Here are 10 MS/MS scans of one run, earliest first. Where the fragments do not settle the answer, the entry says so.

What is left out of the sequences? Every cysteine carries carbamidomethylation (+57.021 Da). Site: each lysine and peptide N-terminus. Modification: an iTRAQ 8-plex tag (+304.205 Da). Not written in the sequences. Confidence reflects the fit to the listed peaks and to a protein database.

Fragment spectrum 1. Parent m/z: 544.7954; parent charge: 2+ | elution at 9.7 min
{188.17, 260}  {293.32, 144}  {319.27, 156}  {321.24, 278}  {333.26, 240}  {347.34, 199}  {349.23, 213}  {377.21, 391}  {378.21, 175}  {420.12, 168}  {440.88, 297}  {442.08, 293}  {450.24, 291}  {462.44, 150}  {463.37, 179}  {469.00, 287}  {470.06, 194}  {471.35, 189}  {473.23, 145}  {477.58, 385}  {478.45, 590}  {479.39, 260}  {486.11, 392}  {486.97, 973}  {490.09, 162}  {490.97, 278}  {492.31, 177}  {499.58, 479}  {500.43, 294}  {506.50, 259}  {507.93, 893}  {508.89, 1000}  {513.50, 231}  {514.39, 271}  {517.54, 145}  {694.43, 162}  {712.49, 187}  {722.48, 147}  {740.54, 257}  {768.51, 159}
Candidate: none found
Observed mass: 1087.576 Da

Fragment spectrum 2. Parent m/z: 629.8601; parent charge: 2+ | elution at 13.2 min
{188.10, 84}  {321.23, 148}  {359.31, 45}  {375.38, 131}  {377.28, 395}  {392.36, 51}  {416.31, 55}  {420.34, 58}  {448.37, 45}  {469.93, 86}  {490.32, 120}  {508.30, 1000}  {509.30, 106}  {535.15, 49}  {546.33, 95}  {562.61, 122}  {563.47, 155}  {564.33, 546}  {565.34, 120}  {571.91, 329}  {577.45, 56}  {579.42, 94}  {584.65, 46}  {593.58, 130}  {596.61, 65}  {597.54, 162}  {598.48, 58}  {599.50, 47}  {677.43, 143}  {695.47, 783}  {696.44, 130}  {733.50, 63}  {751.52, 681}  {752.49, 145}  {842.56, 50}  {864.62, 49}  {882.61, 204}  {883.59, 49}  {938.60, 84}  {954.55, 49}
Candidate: none found
Observed mass: 1257.706 Da

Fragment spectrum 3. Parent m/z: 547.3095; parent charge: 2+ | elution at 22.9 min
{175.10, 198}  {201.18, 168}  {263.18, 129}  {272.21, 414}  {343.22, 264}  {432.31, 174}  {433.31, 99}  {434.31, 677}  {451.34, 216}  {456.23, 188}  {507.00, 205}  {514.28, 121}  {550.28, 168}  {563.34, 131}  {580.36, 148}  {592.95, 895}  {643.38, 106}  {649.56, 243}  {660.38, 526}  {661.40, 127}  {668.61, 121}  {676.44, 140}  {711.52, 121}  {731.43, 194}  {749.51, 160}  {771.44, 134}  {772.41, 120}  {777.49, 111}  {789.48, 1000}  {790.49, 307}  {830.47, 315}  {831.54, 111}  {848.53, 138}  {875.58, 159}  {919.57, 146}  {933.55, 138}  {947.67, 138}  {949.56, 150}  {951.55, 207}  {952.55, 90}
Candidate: EDLSVAR
Certainty: 80%
Other candidates: n/a
Observed mass: 1092.604 Da
Fragment ions: y1 (175.10), y4 (432.31), b1 (434.31), y6-NH3 (643.38), y6 (660.38), y6 iso1 (661.40), b4-H2O (731.43), b4 (749.51), b5-H2O (830.47), b5-H2O iso1 (831.54), b5 (848.53), b6 (919.57)

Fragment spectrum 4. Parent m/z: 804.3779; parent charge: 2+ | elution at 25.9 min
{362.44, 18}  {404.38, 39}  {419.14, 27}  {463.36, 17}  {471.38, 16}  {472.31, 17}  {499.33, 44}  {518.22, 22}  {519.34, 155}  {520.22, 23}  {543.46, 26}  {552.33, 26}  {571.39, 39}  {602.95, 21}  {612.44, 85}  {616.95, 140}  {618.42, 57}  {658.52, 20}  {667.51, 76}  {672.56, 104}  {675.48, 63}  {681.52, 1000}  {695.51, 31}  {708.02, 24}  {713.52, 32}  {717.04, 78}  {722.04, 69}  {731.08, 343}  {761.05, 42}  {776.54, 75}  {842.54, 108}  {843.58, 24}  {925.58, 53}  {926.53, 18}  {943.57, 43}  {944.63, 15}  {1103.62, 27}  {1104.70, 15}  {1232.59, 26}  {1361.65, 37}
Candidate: GHLTETCEEVE
Certainty: 99%
Other candidates: n/a
Elemental formula: C59[13C]7H106N17[15N]O26S
Bond coverage: 9 of 10
Observed mass: 1606.741 Da
Residues whose order the peaks leave open: G1-H2
Fragment ions: a2 (471.38), b2 (499.33), b7²⁺ (552.33), b3 (612.44), b8²⁺ (616.95), b9-H2O²⁺ (672.56), b9²⁺ (681.52), b4-H2O (695.51), b4 (713.52), b10²⁺ (731.08), b5 (842.54), b5 iso1 (843.58), b6-H2O (925.58), b6 (943.57), b6 iso1 (944.63), b7 (1103.62), b7 iso1 (1104.70), b8 (1232.59), b9 (1361.65)

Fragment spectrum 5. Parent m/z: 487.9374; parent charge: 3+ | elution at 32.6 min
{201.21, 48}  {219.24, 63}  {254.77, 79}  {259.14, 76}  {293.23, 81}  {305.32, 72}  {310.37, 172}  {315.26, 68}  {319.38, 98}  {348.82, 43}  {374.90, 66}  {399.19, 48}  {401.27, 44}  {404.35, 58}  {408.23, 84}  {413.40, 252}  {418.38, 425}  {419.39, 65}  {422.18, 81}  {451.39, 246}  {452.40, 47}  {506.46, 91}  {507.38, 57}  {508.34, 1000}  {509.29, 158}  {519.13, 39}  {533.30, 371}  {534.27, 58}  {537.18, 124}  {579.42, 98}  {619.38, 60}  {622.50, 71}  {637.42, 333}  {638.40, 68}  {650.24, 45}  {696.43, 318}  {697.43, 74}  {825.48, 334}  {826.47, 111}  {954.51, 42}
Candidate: IDYEEGK
Certainty: 99%
Other candidates: n/a
Elemental formula: C51[13C]14H104N14[15N]2O21
Bond coverage: 6 of 6
Observed mass: 1460.790 Da
Residues whose order the peaks leave open: none
Fragment ions: y2²⁺ (254.77), y3²⁺ (319.38), y4-H2O²⁺ (374.90), b4-H2O²⁺ (404.35), b4²⁺ (413.40), b1 (418.38), b1 iso1 (419.39), y1 (451.39), y1 iso1 (452.40), b6²⁺ (506.46), y2 (508.34), y2 iso1 (509.29), b2 (533.30), b2 iso1 (534.27), y3-H2O (619.38), y3 (637.42), y3 iso1 (638.40), b3 (696.43), b3 iso1 (697.43), b4 (825.48), b4 iso1 (826.47), b5 (954.51)

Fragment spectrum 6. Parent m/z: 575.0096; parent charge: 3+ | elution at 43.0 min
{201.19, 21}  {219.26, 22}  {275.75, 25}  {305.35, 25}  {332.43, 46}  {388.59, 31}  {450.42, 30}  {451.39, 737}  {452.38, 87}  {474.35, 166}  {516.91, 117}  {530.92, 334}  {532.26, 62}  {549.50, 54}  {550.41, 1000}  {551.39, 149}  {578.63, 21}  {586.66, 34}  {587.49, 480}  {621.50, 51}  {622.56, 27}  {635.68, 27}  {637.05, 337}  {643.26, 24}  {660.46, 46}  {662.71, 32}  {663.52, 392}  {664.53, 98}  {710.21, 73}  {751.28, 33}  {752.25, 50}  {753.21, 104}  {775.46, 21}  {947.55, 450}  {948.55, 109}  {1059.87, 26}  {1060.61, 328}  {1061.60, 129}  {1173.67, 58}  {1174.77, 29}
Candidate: GGIQDGDIIVK
Certainty: 99%
Other candidates: n/a
Elemental formula: C62[13C]14H131N19[15N]2O23
Bond coverage: 6 of 10
Observed mass: 1722.007 Da
Residues whose order the peaks leave open: G1-Q4, G6-D7
Fragment ions: y2²⁺ (275.75), y3²⁺ (332.43), y1 (451.39), y1 iso1 (452.38), b7²⁺ (474.35), b8²⁺ (530.92), y2 (550.41), y2 iso1 (551.39), b9²⁺ (587.49), b10²⁺ (637.05), b4 (660.46), y3 (663.52), y3 iso1 (664.53), b5 (775.46), b7 (947.55), b7 iso1 (948.55), b8 (1060.61), b8 iso1 (1061.60), b9 (1173.67), b9 iso1 (1174.77)

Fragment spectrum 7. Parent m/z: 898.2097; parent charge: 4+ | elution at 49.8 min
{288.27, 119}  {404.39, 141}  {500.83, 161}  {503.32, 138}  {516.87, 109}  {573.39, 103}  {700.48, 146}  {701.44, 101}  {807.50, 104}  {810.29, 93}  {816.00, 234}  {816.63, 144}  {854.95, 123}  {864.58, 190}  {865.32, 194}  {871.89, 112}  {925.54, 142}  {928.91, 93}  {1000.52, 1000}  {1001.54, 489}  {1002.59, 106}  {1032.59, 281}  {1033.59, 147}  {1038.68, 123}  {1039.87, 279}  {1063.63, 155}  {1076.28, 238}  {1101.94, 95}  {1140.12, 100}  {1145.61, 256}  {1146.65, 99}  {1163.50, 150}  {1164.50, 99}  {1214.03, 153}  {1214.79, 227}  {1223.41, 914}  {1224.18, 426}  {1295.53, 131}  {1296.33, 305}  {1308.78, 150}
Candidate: no peptide assigned
Observed mass: 3588.810 Da

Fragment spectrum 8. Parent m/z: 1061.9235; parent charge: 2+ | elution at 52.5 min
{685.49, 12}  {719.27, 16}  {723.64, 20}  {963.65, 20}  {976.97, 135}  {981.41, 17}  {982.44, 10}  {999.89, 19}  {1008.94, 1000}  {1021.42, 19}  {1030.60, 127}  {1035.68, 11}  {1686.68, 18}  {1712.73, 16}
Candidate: unknown
Observed mass: 2121.832 Da

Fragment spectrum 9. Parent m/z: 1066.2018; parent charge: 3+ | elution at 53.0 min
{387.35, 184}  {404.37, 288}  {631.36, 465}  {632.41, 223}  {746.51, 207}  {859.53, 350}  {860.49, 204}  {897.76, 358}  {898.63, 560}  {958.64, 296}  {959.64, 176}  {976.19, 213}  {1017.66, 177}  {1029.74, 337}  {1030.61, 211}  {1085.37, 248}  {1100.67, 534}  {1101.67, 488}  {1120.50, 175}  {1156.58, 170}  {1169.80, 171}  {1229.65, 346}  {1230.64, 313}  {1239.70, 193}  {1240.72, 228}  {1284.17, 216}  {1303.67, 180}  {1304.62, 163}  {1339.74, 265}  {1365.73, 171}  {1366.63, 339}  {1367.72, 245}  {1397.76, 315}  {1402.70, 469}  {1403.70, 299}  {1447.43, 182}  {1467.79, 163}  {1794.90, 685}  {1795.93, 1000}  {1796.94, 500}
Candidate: VSASFTSTAM[Oxidation]VPETTHEAAVIDEDVLR
Certainty: 99%
Other candidates: n/a
Elemental formula: C130[13C]7H222N35[15N]O49S
Bond coverage: 14 of 26
Observed mass: 3195.584 Da
Residues whose order the peaks leave open: S2-A9, P12-T14, E23-D24, V25-R27
Fragment ions: y3 (387.35), b1 (404.37), y5 (631.36), y5 iso1 (632.41), y6 (746.51), y7 (859.53), y7 iso1 (860.49), y16²⁺ or b6 (897.76), y8 (958.64), y8 iso1 (959.64), y9 (1029.74), y9 iso1 (1030.61), y10 (1100.67), b19²⁺ (1120.50), b9 (1156.58), b20²⁺ (1169.80), y11 (1229.65), y11 iso1 (1230.64), b10 (1303.67), b10 iso1 (1304.62), y12 (1366.63), y12 iso1 (1367.72), b11 (1402.70), b11 iso1 (1403.70), y13 (1467.79), y16 (1794.90)

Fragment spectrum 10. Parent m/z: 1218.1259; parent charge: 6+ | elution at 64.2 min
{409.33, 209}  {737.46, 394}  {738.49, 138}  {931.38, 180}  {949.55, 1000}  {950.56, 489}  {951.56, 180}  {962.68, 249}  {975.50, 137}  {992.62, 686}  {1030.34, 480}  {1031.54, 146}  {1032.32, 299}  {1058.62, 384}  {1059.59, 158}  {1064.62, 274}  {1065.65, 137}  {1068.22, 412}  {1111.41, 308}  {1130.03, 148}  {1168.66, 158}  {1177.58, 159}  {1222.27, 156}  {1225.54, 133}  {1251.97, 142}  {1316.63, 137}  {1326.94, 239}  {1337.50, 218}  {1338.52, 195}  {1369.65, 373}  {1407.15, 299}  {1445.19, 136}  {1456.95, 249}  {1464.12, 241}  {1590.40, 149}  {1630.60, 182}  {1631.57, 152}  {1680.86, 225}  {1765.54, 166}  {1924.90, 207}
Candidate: unknown
Observed mass: 7302.712 Da

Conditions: The sample originates from Rattus rattus. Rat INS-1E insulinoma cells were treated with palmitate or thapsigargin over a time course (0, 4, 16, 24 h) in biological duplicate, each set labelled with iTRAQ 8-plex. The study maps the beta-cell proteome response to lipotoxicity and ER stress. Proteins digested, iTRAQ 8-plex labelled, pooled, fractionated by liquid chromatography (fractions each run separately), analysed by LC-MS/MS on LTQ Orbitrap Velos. Recorded for this sample: material: INS-1E insulinoma cells; strain: INS-1E. The protease used was trypsin. Instrument and fragmentation method: LTQ Orbitrap Velos, CID. Fragments were measured at unit resolution, so match them within 0.5 m/z.